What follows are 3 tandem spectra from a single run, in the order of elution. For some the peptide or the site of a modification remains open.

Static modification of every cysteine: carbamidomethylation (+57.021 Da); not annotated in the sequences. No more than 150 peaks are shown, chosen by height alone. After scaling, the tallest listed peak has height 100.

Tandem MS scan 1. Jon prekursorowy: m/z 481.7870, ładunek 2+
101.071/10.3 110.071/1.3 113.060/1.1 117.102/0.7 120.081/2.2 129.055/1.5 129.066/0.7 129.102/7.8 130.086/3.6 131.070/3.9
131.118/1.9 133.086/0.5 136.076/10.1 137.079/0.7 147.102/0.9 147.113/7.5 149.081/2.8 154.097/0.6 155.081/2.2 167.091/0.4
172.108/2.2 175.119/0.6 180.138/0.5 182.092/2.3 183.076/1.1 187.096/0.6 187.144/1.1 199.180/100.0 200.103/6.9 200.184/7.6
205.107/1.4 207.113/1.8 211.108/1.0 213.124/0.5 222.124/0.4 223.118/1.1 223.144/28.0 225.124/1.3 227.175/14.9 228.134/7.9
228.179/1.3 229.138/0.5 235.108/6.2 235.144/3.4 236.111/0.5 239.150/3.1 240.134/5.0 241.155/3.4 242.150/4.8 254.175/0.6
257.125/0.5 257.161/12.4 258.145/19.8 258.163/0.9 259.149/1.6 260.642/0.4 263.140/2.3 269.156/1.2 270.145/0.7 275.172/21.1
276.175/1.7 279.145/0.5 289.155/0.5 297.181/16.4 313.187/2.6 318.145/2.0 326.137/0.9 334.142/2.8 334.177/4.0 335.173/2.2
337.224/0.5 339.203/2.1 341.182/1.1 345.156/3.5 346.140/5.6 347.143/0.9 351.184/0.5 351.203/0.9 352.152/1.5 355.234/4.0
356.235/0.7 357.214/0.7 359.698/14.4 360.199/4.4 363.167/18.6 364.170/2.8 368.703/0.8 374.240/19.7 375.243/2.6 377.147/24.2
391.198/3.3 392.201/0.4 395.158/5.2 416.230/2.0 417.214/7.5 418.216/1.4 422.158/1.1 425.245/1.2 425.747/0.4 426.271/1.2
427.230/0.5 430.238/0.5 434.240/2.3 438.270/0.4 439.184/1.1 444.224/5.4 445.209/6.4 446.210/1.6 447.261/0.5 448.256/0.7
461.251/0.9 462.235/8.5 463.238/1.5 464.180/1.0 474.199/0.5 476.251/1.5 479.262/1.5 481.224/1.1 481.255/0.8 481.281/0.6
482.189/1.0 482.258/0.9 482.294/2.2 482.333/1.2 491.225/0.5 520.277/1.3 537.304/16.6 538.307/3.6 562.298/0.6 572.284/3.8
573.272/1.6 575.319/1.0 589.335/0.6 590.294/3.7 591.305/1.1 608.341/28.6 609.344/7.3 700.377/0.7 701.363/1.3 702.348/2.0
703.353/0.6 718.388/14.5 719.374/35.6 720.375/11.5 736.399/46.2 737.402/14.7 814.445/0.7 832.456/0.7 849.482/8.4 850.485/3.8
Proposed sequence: LIQAYVQK (prob. 99%)
Observed mass: 961.559 Da
Peak assignments:
| m/z | ion |
|---|---|
| 147.11 | y1 |
| 275.17 | y2 |
| 374.24 | y3 |
| 537.30 | y4 |
| 269.16 | y4^2+ |
| 608.34 | y5 |
| 736.40 | y6 |
| 368.70 | y6^2+ |
| 849.48 | y7 |
| 425.25 | y7^2+ |
| 227.18 | b2 |
| 355.23 | b3 |
| 426.27 | b4 |
| 589.34 | b5 |
| 129.10 | y1-H2O |
| 130.09 | y1-NH3 |
| 257.16 | y2-H2O |
| 258.15 | y2-NH3 |
| 357.21 | y3-NH3 |
| 520.28 | y4-NH3 |
| 260.64 | y4-NH3^2+ |
| 719.37 | y6-NH3 |
| 832.46 | y7-NH3 |
| 337.22 | b3-H2O |
| 199.18 | a2 |
| 172.11 | internal QA-CO |
| 200.10 | internal QA |
| 207.11 | internal AY-CO |
| 228.13 | internal VQ |
| 235.11 | internal AY |
| 235.14 | internal YV-CO |
| 242.15 | internal IQ |
| 263.14 | internal YV |
| 313.19 | internal IQA |
| 334.18 | internal AYV |
| 363.17 | internal QAY |
| 391.20 | internal YVQ |
| 462.24 | internal QAYV |
| 476.25 | internal IQAY |
| 101.07 | immonium Q |
| 136.08 | immonium Y |
| 137.08 | immonium Y iso1 |
| 200.18 | a2 iso1 |
| 228.18 | b2 iso1 |
| 229.14 | internal VQ iso1 |
| 236.11 | internal AY iso1 |
| 258.16 | y2-H2O iso1 |
| 259.15 | y2-NH3 iso1 |
| 276.18 | y2 iso1 |
| 356.24 | b3 iso1 |
| 364.17 | internal QAY iso1 |
| 375.24 | y3 iso1 |
| 392.20 | internal YVQ iso1 |
| 425.75 | y7^2+ iso1 |
| 463.24 | internal QAYV iso1 |
| 538.31 | y4 iso1 |
| 609.34 | y5 iso1 |
| 720.38 | y6-NH3 iso1 |
| 737.40 | y6 iso1 |
| 850.49 | y7 iso1 |

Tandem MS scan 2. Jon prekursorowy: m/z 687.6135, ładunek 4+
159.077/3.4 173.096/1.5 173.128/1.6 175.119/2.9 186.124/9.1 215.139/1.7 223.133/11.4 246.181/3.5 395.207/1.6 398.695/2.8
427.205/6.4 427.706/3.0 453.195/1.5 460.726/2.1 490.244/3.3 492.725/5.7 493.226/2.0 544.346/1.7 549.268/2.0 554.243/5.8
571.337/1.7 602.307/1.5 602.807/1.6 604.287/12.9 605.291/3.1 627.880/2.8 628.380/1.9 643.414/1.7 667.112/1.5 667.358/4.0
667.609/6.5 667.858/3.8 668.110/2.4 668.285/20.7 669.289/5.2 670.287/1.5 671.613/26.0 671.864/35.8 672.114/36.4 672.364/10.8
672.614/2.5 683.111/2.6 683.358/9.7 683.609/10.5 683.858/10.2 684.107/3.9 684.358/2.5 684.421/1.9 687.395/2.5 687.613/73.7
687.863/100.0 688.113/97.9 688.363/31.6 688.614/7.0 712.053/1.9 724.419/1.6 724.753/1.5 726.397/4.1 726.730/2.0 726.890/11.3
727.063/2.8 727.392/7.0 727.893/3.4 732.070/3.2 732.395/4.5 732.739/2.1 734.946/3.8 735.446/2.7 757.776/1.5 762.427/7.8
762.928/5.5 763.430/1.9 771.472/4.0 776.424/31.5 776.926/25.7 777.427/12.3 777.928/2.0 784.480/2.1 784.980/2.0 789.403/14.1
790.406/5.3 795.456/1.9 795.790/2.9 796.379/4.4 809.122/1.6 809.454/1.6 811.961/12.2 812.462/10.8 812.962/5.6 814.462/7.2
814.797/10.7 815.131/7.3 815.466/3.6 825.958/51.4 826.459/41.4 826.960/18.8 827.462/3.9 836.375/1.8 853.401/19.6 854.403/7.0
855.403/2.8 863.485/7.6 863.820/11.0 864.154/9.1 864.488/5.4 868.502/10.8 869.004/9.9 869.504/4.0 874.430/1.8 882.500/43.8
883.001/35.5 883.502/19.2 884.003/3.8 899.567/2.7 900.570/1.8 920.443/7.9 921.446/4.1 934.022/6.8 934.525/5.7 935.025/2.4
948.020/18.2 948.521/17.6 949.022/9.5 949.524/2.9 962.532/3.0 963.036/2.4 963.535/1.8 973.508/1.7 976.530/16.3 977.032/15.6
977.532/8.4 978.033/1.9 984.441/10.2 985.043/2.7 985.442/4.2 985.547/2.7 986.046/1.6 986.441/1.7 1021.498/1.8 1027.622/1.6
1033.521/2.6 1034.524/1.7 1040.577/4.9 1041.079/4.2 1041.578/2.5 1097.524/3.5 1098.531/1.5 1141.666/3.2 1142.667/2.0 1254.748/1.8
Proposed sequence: (-17.03)-QMQNIRTSLRGLAVVLMGKNTM(+15.99)MR (prob. 75%); (-17.03)-QMQNIRTSLRGLAVVLMGKNTMM(+15.99)R (prob. 20%)
Positional isomers that this scan does not fully resolve.
Observed mass: 2746.425 Da
Peak assignments, assuming the first:
| m/z | ion |
|---|---|
| 175.12 | y1 |
| 453.20 | y3 |
| 554.24 | y4 |
| 668.29 | y5 |
| 796.38 | y6 |
| 398.70 | y6^2+ |
| 853.40 | y7 |
| 427.21 | y7^2+ |
| 984.44 | y8 |
| 492.73 | y8^2+ |
| 1097.52 | y9 |
| 549.27 | y9^2+ |
| 683.86 | y12^2+ |
| 726.89 | b13^2+ |
| 776.42 | b14^2+ |
| 825.96 | b15^2+ |
| 882.50 | b16^2+ |
| 948.02 | b17^2+ |
| 976.53 | b18^2+ |
| 1040.58 | b19^2+ |
| 732.07 | b20^3+ |
| 490.24 | y4-CH4SO |
| 604.29 | y5-CH4SO |
| 789.40 | y7-CH4SO |
| 836.38 | y7-NH3 |
| 395.21 | y7-CH4SO^2+ |
| 920.44 | y8-CH4SO |
| 460.73 | y8-CH4SO^2+ |
| 1033.52 | y9-CH4SO |
| 671.61 | prec-CH4SO^4+ |
| 683.11 | prec-H2O^4+ |
| 683.36 | prec-NH3^4+ |
| 687.61 | prec^4+ |
| 186.12 | internal GK |
| 427.71 | y7^2+ iso1 |
| 493.23 | y8^2+ iso1 |
| 605.29 | y5-CH4SO iso1 |
| 669.29 | y5 iso1 |
| 670.29 | y5 iso2 |
| 671.86 | prec-CH4SO^4+ iso1 |
| 672.11 | prec-CH4SO^4+ iso2 |
| 672.36 | prec-CH4SO^4+ iso3 |
| 683.61 | prec-NH3^4+ iso1 |
| 684.36 | y12^2+ iso1 |
| 687.86 | prec^4+ iso1 |
| 688.11 | prec^4+ iso2 |
| 688.36 | prec^4+ iso3 |
| 727.39 | b13^2+ iso1 |
| 727.89 | b13^2+ iso2 |
| 776.93 | b14^2+ iso1 |
| 777.43 | b14^2+ iso2 |
| 777.93 | b14^2+ iso3 |
| 790.41 | y7-CH4SO iso1 |
| 826.46 | b15^2+ iso1 |
| 826.96 | b15^2+ iso2 |
| 827.46 | b15^2+ iso3 |
| 854.40 | y7 iso1 |
| 855.40 | y7 iso2 |
| 883.00 | b16^2+ iso1 |
| 883.50 | b16^2+ iso2 |
| 884.00 | b16^2+ iso3 |
| 921.45 | y8-CH4SO iso1 |
| 948.52 | b17^2+ iso1 |
| 949.02 | b17^2+ iso2 |
| 949.52 | b17^2+ iso3 |
| 977.03 | b18^2+ iso1 |
| 977.53 | b18^2+ iso2 |
| 978.03 | b18^2+ iso3 |
| 985.44 | y8 iso1 |
| 986.44 | y8 iso2 |
| 1034.52 | y9-CH4SO iso1 |
| 1041.08 | b19^2+ iso1 |
| 1041.58 | b19^2+ iso2 |
| 1098.53 | y9 iso1 |
Another precursor seems to contribute: SAFGNVNRWFVTILNQKQVQAVVK, charge 4, m/z 687.38; its peaks: b2 159.08, y2 246.18, y5 544.35, y6 643.41, y7 771.47, y8 899.57, y9 1027.62, y10 1141.67, y11 1254.75

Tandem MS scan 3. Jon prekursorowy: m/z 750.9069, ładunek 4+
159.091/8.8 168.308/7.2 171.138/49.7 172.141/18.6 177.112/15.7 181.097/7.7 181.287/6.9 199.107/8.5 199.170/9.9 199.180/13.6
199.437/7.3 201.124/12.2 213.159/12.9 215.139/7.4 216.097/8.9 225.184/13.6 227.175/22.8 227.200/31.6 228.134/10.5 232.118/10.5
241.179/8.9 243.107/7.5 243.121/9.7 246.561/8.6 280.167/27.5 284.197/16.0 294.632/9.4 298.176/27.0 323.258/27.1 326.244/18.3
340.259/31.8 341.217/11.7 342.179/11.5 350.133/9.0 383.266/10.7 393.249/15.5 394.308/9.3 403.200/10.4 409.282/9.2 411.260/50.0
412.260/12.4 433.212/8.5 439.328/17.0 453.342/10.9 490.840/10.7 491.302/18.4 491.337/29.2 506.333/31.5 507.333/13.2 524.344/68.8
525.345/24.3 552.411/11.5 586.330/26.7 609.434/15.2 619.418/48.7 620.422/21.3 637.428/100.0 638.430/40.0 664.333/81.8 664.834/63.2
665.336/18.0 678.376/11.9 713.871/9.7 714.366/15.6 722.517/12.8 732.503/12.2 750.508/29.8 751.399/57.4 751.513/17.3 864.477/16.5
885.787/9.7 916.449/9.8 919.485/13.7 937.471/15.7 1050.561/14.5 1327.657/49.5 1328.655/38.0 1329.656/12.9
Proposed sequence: YGEVLFDILIAGGLLVPGGSISQDGEKPR (prob. 90%)
Observed mass: 2999.598 Da
Peak assignments:
| m/z | ion |
|---|---|
| 586.33 | y5 |
| 916.45 | y8 |
| 1327.66 | y13 |
| 664.33 | y13^2+ |
| 713.87 | y14^2+ |
| 919.49 | y19^2+ |
| 350.13 | b3 |
| 937.47 | b8 |
| 1050.56 | b9 |
| 342.18 | y6-H2O^2+ |
| 664.83 | y13^2+ iso1 |
| 665.34 | y13^2+ iso2 |
| 1328.66 | y13 iso1 |
| 1329.66 | y13 iso2 |

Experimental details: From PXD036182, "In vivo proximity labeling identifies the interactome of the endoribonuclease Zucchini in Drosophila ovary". The analysed material came from Drosophila melanogaster. The protein sample was treated with trypsin for digestion. Precursors were fragmented using HCD; instrument: Orbitrap Eclipse.